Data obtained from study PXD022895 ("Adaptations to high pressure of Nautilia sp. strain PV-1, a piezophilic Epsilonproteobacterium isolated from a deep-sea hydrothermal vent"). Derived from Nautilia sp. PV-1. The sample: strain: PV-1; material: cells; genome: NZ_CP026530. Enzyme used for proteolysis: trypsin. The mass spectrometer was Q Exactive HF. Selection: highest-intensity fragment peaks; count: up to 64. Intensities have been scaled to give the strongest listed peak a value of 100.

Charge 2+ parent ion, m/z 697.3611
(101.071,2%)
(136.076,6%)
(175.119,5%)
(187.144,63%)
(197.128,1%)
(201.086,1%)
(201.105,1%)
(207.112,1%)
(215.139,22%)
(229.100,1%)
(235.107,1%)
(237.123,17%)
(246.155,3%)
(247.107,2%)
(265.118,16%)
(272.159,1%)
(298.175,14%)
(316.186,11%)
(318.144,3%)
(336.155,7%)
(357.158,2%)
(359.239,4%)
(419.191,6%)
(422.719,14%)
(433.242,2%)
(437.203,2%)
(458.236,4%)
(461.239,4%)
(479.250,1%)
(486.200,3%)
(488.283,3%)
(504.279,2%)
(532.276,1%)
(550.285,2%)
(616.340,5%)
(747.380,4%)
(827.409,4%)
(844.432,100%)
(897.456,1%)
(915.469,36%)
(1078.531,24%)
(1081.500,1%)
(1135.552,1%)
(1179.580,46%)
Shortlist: {"TITYAPMQEIAR": "99%"}
Molecular formula: C61H100N16O19S
Theoretical neutral mass: 1392.7071 Da
Matched intensity: 96%
Cleavages seen: 10 of 11
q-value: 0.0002
Protein: S-adenosylmethionine synthase (metK, B9L8D3)
Location: 59-70
Stretches of unproven order: T1-I2
Labelled peaks: 175.12 y1, 246.16 y2, 359.24 y3, 488.28 y4, 616.34 y5, 747.38 y6, 844.43 y7, 422.72 y7²⁺, 915.47 y8, 458.24 y8²⁺, 1078.53 y9, 1179.58 y10, 215.14 b2, 316.19 b3, 479.25 b4, 550.29 b5, 827.41 y7-NH3, 897.46 y8-H2O, 197.13 b2-H2O, 298.18 b3-H2O, 461.24 b4-H2O, 532.28 b5-H2O, 187.14 a2, 201.11 internal PM-CO, 207.11 internal YA-CO, 229.10 internal PM, 235.11 internal YA, 237.12 internal TY-CO, 247.11 internal TY-H2O, 265.12 internal TY, 318.14 internal TYA-H2O, 336.16 internal TYA, 357.16 internal PMQ, 486.20 internal PMQE, 101.07 immonium Q, 136.08 immonium Y